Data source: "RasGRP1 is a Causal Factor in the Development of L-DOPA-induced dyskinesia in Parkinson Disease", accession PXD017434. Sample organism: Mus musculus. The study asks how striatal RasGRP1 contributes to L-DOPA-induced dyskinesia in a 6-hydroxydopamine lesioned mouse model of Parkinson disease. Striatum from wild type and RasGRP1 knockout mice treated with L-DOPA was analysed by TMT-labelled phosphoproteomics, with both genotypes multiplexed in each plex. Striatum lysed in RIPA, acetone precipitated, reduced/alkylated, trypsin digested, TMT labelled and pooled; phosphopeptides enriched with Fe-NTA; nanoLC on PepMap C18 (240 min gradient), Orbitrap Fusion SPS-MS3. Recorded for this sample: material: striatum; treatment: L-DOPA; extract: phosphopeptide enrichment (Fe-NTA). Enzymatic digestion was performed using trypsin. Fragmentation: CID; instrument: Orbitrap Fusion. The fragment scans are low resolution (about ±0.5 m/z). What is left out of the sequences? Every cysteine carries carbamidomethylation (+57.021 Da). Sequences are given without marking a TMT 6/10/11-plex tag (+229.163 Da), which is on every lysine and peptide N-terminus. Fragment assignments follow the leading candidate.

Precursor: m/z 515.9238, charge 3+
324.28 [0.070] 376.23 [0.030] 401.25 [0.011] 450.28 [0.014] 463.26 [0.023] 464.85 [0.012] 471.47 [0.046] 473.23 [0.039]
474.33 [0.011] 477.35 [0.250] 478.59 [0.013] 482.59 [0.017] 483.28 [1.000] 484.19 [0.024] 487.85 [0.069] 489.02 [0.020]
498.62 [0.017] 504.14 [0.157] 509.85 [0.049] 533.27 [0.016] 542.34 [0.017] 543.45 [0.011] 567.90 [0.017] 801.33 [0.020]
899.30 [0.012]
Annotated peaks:
376.23 → y1
463.26 → y2
324.28 → y4++
899.30 → b6
473.23 → y7-H3PO4++
801.33 → b6-H3PO4
483.28 → parent-H3PO4+++
509.85 → parent-H2O+++
Top candidate: ATTDNS[Phospho]PSSK - 85%; or ATT[Phospho]DNSPSSK - 5%
Modified residues: phosphorylation on S6
Molecular formula: C55[13C]8H107N14[15N]2O26P
Precursor mass error: +0.4 ppm
Backbone bonds with an ion: 3 of 9
Protein: Neuromodulin (Gap43, P06837)
Measured neutral mass: 1544.750 Da